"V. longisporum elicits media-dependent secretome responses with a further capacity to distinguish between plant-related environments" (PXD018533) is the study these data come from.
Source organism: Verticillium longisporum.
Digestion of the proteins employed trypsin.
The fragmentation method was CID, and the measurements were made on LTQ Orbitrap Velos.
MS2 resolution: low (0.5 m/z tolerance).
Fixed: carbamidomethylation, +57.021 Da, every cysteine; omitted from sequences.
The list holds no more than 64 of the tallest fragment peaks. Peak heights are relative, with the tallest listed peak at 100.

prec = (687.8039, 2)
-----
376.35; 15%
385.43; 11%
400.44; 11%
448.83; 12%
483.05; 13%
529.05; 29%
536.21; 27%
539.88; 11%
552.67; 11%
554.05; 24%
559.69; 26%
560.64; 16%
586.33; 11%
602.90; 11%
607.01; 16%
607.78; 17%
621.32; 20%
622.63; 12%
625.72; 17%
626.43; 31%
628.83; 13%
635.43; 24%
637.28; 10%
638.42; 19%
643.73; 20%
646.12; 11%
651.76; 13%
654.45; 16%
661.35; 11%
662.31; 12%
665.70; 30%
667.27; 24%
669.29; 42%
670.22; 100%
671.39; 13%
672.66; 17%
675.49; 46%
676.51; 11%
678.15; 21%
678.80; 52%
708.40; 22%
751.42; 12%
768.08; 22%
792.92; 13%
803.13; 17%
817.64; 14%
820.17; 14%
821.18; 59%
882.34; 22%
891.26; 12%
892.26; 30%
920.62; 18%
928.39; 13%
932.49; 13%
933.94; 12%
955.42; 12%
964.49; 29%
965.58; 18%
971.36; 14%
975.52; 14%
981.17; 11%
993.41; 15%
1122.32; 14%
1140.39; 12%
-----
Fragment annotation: 483.05 y4; 554.05 y5 +A; 667.27 y6 +I; 768.08 y7 +T; 607.01 b5; 821.18 b7 +TI; 892.26 b8 +A; 993.41 b9 +T; 1140.39 b10 +F; 1122.32 b10-H2O; 536.21 b4 or y5-H2O; 678.80 parent-H2O^2
Matches:
  NNFCATIATFES (0.99)
Monoisotopic mass: 1373.5922 Da | Bonds covered: 6 of 11 | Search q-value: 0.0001